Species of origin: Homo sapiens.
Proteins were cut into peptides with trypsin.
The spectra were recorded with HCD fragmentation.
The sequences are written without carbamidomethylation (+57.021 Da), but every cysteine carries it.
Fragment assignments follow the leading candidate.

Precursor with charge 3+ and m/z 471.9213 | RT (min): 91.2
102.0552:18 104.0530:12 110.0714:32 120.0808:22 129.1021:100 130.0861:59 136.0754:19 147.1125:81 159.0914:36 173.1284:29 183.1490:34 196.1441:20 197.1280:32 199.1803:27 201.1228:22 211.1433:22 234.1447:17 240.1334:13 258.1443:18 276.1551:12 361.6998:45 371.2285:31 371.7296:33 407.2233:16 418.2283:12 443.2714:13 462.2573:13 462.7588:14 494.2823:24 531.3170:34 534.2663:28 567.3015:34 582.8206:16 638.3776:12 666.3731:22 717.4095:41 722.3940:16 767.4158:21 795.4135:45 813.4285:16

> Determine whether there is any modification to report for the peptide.
No modification to report.

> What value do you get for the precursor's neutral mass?
Mass (neutral) 1412.742 Da, computed as (m/z − 1.00728) × 3.

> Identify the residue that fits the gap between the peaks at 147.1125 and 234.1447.
With a residue mass of 87.0320, serine (S) matches the gap of 87.0322.

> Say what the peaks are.
ion	m/z
y1-H2O	129.1021
y1	147.1125
y1-NH3	130.0861
b6^2	361.6998
imm. H	110.0714
a2	173.1284
b9^2	534.2663
b4	494.2823
b2	201.1228
y2	234.1447
b6	722.3940
y4	462.2573
imm. M	104.0530

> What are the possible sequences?
SLRHLDVMDLSK, 0.99

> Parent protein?
Leucine-rich repeat-containing protein 57 (LRRC57, Q8N9N7), residues 129 to 140.

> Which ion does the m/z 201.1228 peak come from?
m/z 201.1228 is assigned as b2, that is, the first 2 residues (SL), charge 1+.

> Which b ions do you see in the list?
b2, b4, b6 and b9.